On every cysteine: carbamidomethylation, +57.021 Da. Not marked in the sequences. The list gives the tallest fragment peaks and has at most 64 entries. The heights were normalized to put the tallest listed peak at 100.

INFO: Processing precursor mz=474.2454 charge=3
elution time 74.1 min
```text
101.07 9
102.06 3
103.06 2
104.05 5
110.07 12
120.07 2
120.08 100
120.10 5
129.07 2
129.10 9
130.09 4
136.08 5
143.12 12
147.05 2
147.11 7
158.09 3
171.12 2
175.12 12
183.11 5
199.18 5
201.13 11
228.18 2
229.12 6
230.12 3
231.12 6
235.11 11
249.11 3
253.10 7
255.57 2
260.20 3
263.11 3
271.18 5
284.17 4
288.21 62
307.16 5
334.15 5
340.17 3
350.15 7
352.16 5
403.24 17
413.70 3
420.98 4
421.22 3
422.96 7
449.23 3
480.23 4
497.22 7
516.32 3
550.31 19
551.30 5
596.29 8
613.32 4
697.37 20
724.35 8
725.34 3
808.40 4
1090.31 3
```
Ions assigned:
* 175.12 = y1 +R
* 288.21 = y2 +L
* 403.24 = y3 +D
* 550.31 = y4 +F
* 697.37 = y5 +F
* 497.22 = b4
* 249.11 = b4 2+
* 596.29 = b5 +V
* 724.35 = b6 +Q
* 158.09 = y1-NH3
* 271.18 = y2-NH3
* 808.40 = y6-NH3
* 201.13 = DL-CO internal
* 229.12 = DL internal
* 253.10 = HD internal
* 352.16 = HDV internal
* 101.07 = Q immonium
* 110.07 = H immonium
* 120.08 = F immonium
Best candidate: FPHDVQFFDLR - 0.99
Elemental formula: C68H93N17O17; Precursor error: +14.6 ppm; Matched intensity: 66%; Bonds covered: 7 of 10; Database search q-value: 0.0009; Source protein: Chaperone Ric-8A (RIC8A, Q9NPQ8); Species: Homo sapiens; Peptide ends: one end was not made by the enzyme; Order not fixed by the main ion series: F1-D4

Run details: Species: Homo sapiens. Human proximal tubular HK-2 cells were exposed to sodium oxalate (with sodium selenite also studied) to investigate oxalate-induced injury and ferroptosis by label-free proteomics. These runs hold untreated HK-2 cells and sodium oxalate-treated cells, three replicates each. Sample conditions: strain: HK-2; material: cells. Digest: trypsin. The peptide ions were fragmented by HCD; the mass spectrometer was Q Exactive.